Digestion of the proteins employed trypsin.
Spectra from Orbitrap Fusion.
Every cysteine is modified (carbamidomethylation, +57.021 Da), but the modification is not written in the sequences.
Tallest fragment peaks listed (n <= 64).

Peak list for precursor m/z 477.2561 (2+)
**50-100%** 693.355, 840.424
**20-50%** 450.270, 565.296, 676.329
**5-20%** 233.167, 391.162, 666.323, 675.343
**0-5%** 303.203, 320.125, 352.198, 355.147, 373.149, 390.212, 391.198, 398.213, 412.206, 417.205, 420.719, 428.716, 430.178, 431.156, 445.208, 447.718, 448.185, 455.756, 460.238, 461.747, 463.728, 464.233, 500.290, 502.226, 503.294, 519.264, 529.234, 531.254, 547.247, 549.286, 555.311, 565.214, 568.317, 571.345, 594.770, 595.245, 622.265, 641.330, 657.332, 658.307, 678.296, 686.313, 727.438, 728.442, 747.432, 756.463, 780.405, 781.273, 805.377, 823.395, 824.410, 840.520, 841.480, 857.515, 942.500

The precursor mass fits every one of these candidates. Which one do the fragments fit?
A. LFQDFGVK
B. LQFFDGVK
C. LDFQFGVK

A - LFQDFGVK.

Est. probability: 0.99
Fragment annotation:
233.167	a2
303.203	y3
320.125	int(DFG)
391.162	int(FQD)
412.206	y7-NH3 2+
420.719	y7 2+
448.185	int(QDFG)
450.270	y4
565.296	y5
675.343	y6-H2O
676.329	y6-NH3
693.355	y6
823.395	y7-NH3
840.424	y7